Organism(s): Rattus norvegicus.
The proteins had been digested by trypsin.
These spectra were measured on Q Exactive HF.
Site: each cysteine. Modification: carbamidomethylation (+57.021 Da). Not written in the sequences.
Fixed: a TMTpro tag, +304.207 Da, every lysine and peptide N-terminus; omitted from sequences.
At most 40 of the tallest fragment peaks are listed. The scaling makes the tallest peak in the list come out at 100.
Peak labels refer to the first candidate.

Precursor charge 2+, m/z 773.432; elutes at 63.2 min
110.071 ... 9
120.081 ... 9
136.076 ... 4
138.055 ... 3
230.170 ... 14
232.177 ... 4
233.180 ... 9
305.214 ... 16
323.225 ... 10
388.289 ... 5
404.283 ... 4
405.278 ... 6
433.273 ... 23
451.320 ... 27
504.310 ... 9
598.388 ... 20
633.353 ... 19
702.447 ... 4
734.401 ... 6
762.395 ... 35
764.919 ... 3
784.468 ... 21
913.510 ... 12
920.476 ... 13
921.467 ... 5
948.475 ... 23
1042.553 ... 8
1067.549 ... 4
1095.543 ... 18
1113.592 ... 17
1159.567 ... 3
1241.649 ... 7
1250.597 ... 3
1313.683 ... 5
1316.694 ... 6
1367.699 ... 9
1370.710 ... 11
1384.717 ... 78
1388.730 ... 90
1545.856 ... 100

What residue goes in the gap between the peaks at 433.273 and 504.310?
Observed 71.037, residue mass 71.037, matched to alanine (A).

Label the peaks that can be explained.
451.320 = y1 +K, 598.388 = y2 +F, 784.468 = y3 +W, 913.510 = y4 +E, 1042.553 = y5 +E, 1113.592 = y6 +A, 433.273 = b1 +Q, 504.310 = b2 +A, 633.353 = b3 +E, 762.395 = b4 +E, 948.475 = b5 +W, 1095.543 = b6 +F, 405.278 = a1, 734.401 = a4, 920.476 = a5, 1067.549 = a6, 764.919 = parent-NH3++, 1545.856 = parent, 120.081 = imm(F), 305.214 = cleaved tag

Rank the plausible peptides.
QAEEWFK
How sure: 99%

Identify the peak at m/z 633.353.
It is b3 at m/z 633.353: the first 3 residues (QAE), charge 1+.

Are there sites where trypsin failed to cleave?
No site was missed.

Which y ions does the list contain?
y1, y2, y3, y4, y5 and y6.

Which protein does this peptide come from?
Neurofilament medium polypeptide (Nefm, P12839), residues 286 to 292.